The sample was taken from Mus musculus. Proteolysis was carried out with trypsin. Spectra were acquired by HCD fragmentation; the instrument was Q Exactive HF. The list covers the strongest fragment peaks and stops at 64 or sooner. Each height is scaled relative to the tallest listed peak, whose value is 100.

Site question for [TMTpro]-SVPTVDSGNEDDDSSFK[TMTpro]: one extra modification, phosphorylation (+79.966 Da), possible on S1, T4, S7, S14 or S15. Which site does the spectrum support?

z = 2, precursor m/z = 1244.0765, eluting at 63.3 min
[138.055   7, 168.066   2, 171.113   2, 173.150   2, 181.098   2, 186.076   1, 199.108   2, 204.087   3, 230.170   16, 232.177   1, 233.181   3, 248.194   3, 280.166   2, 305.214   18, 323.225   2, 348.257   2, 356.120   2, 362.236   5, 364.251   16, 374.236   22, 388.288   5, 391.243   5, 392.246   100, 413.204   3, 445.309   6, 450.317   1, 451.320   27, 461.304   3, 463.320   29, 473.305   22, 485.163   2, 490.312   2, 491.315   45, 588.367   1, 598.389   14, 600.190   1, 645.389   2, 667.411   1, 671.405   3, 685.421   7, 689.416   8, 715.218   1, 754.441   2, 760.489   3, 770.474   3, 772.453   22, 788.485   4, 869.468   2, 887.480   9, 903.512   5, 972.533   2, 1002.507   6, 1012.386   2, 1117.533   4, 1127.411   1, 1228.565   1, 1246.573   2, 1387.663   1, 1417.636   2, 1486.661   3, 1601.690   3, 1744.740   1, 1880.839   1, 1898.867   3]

Evidence: b4 at 689.416, b5 at 788.485 and b6 at 903.512. Fits S7. Does not fit T4. b1 at 392.246, b2 at 491.315 and b4 at 689.416 can be explained by S7 but not by S1. S7 fits y4 at 772.453, y5 at 887.480 and y6 at 1002.507; the alternative, S14, fails to. The modified site is S7, giving [TMTpro]-SVPTVDS[Phospho]GNEDDDSSFK[TMTpro].

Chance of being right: 0.99
Assigned peaks: [(451.320, "y1"), (598.389, "y2"), (685.421, "y3"), (772.453, "y4"), (887.480, "y5"), (1002.507, "y6"), (1117.533, "y7"), (1246.573, "y8"), (1417.636, "y10"), (392.246, "b1"), (491.315, "b2"), (588.367, "b3"), (689.416, "b4"), (788.485, "b5"), (903.512, "b6"), (667.411, "y3-H2O"), (754.441, "y4-H2O"), (869.468, "y5-H2O"), (1228.565, "y8-H2O"), (1486.661, "y11-H3PO4"), (1601.690, "y12-H3PO4"), (1898.867, "y15-H3PO4"), (473.305, "b2-H2O"), (671.405, "b4-H2O"), (770.474, "b5-H2O"), (972.533, "b7-H3PO4"), (1387.663, "b11-H3PO4"), (364.251, "a1"), (463.320, "a2"), (760.489, "a5"), (171.113, "internal PT-CO"), (181.098, "internal PT-H2O"), (199.108, "internal PT"), (413.204, "internal PTVD"), (305.214, "cleaved tag")]